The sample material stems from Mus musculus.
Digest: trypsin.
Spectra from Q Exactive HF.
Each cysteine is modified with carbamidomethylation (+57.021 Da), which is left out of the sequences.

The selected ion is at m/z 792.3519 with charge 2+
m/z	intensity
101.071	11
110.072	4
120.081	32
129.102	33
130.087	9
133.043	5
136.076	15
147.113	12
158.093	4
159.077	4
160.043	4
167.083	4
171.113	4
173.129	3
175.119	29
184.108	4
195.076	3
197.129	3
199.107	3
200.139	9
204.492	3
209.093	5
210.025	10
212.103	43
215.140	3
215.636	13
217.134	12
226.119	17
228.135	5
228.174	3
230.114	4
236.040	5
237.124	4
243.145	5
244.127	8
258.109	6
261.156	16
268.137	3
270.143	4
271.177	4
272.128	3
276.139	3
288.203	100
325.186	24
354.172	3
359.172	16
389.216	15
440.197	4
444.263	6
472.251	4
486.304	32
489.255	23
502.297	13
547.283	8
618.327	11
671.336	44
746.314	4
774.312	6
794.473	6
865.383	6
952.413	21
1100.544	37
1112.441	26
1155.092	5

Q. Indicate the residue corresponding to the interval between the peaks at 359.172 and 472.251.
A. The spacing comes out at 113.079. That corresponds to leucine or isoleucine (L/I), residue mass 113.084.

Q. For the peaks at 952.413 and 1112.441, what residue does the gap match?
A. That is a gap of 160.028, so it matches cysteine (C) with carbamidomethylation (residue mass 160.031).

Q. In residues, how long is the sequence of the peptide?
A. The peptide is 15 residues long.

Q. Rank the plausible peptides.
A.
1) FPNLCSSCAGTGANK (prob. 0.99)

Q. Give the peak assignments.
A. imm F 120.081, y1-H2O 129.102, y1-NH3 130.087, imm C(cam) 133.043, y1 147.113, internal-AGT-H2O 212.103, a2 217.134, internal-AGT 230.114, y2-H2O 243.145, y2-NH3 244.127, y2 261.156, internal-PNL 325.186, b3 359.172, y4 389.216, a4 444.263, b4 472.251, y6 547.283, y7 618.327, y9 865.383, y10 952.413, y11 1112.441